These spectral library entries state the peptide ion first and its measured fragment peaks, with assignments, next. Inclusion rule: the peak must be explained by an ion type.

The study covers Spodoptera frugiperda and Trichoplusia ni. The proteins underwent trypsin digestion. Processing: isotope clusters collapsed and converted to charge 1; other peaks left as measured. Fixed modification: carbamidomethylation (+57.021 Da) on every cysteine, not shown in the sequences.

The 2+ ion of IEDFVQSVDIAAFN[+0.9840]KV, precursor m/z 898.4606
120.08 100 immonium F
215.14 45 a2
228.13 11 int VQ
235.11 17 int DF-28
243.13 41 b2
244.13 44 int N[+0.9840]K
245.08 15 int ED
246.18 17 y2
263.10 25 int DF
343.20 16 y3-18
358.16 78 b3
361.21 35 y3
362.17 14 int DFV
371.19 11 int DIAA
391.20 25 int FN[+0.9840]K
392.15 25 int EDF
508.28 24 y4
579.32 20 y5
650.35 26 y6
878.46 12 y8
1064.56 16 y10
1175.60 19 y11-17
1192.62 12 y11
Probability correct: 99%